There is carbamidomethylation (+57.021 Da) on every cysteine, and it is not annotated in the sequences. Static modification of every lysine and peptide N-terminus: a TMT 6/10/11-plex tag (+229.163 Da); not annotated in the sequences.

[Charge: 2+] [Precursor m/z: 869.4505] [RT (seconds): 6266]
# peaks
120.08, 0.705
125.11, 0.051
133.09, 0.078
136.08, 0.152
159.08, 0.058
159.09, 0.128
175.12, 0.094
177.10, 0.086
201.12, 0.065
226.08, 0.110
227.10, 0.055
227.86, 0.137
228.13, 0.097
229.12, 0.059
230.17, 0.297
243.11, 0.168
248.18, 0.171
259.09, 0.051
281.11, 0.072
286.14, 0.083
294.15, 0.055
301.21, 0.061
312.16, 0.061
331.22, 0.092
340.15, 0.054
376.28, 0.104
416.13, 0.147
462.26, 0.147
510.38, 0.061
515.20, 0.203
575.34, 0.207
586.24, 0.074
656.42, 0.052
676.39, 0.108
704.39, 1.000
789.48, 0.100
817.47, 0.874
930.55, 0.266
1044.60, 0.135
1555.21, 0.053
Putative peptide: TMLELLNQLDGFD - toss-up; TMLELINQLDGFD - toss-up
These differ only by I and L, which have the same mass.
Annotated peaks for the leading candidate: b4 = 704.39; b5 = 817.47; imm. F = 120.08; whole tag = 230.17; b6 = 930.55; b3 = 575.34; internal NQ = 243.11; b2 = 462.26; b7 = 1044.60; a4 = 676.39; a5 = 789.48; internal LN = 228.13; b1 = 331.22; internal LDG = 286.14; y2 = 281.11; internal LD-CO = 201.12; internal LD = 229.12

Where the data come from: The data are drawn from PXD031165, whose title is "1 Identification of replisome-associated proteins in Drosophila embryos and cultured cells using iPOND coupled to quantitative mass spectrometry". The biological source of the sample is Drosophila melanogaster. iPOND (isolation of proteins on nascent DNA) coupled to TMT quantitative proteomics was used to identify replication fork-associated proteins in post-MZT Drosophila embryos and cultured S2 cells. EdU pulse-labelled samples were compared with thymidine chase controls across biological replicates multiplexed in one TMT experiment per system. Conditions of this sample: extract: iPOND streptavidin pull-down of EdU-labelled nascent chromatin; multiplexed conditions: EdU pulse and thymidine chase replicates. Digestion enzyme: trypsin. Acquired with HCD fragmentation.